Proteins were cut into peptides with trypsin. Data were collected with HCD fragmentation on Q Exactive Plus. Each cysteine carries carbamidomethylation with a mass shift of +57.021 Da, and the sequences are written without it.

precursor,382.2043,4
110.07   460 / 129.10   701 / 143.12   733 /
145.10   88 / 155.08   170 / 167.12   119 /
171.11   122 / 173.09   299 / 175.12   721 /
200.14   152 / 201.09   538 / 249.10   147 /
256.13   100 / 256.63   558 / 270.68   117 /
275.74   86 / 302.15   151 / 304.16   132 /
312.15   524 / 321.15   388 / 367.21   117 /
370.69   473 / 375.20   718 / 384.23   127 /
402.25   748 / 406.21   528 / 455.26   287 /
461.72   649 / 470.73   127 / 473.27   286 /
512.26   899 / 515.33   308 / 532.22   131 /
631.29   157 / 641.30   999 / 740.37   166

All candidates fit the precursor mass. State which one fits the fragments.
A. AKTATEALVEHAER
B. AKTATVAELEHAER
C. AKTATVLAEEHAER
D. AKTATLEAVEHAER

It's D: AKTATLEAVEHAER.

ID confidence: 99%
Matched peaks: {"y1": 175.12, "y2": 304.16, "y3": 375.20, "y4": 512.26, "y4++": 256.63, "y5": 641.30, "y5++": 321.15, "y6": 740.37, "y6++": 370.69, "y7++": 406.21, "y8++": 470.73, "b2": 200.14, "b5": 473.27, "y5-H2O++": 312.15, "y8-H2O++": 461.72, "b5-H2O": 455.26, "internal AV-CO": 143.12, "internal TA-CO": 145.10, "internal TA-H2O": 155.08, "internal AV": 171.11, "internal TA": 173.09, "internal EA": 201.09, "immonium H": 110.07}